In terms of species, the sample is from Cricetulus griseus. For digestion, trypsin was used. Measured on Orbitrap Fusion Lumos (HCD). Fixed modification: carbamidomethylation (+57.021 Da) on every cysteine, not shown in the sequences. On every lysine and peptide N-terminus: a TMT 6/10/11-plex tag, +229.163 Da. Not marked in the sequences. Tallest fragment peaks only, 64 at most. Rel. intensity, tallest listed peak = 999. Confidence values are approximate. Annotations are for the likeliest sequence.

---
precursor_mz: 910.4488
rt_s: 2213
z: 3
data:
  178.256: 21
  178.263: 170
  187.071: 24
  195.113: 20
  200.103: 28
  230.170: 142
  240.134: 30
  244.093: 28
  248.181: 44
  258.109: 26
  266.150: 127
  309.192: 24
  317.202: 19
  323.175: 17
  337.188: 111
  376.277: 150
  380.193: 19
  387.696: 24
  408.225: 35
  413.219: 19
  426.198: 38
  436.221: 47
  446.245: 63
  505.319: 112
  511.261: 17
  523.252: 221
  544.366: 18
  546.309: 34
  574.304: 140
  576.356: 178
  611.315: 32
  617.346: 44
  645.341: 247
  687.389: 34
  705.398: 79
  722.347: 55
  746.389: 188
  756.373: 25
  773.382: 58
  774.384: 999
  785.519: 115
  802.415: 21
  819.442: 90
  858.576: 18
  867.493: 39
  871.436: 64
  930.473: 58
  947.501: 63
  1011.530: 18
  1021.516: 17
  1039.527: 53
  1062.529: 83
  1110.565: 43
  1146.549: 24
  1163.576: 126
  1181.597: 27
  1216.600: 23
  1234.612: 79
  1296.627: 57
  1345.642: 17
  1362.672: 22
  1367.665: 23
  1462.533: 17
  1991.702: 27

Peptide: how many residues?
Number of residues: 22.

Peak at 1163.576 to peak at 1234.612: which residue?
Subtraction gives 71.036, which matches the residue mass of alanine (A) (71.037).

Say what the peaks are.
y1 +K at 376.28, y2 +E at 505.32, y3 +A at 576.36, y4 +E at 705.40, y5 +N at 819.44, y6 +Q at 947.50, y7 +D at 1062.53, y8 +T at 1163.58, y9 +A at 1234.61, y10 +Q at 1362.67, b1 +S at 317.20, b2 +E at 446.25, b3 +Q at 574.30, b4 +A at 645.34, b5 +E at 774.38, b6 +P at 871.44, b8 +PA at 1039.53, b9 +A at 1110.57, b10 +A at 1181.60, b11 +D at 1296.63, b12 +A at 1367.67, y4-H2O at 687.39, y5-NH3 at 802.42, y6-NH3 at 930.47, y7-NH3^2+ at 523.25, y8-NH3 at 1146.55, y9-H2O at 1216.60, y10-NH3 at 1345.64, b5-H2O at 756.37, b8-H2O at 1021.52, a3 at 546.31, a4 at 617.35, a5 at 746.39, a8 at 1011.53, int AD at 187.07, int PP at 195.11, int QA at 200.10, int PAA at 240.13, int DQ at 244.09, int EQ at 258.11, int PPA at 266.15, int PPAA at 337.19, int PPAAA at 408.23, int QAEP at 426.20, whole tag at 230.17

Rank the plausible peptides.
1. SEQAEPPAAADAQATDQNEAEK (very high)

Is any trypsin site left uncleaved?
None present.

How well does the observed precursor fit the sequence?
Calc. m/z 910.4471, error +1.9 ppm.